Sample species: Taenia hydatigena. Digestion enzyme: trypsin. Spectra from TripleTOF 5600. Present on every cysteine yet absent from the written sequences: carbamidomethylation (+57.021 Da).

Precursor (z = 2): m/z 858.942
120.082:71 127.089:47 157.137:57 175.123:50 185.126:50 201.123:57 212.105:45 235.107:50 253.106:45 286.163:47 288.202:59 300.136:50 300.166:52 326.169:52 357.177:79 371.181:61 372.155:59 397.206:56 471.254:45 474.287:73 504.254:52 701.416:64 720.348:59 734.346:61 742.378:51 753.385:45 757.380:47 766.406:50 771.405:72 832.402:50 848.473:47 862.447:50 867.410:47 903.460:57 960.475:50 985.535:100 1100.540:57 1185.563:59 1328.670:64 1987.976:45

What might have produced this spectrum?
FLQDLDHFQVWLR
Assignment confidence: near certain, 99%

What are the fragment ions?
985.535 -> y7, 357.177 -> int. LQD, 474.287 -> y3, 120.082 -> imm F, 701.416 -> y5, 1328.670 -> y10, 288.202 -> y2, 720.348 -> y11-NH3^2, 504.254 -> b4, 848.473 -> y6

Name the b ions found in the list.
b4.

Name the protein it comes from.
Spectrin beta chain (TcWFU_001393, A0ABR4QQL5, Taenia crassiceps), residues 1097 to 1109 (shared; other genes: 2).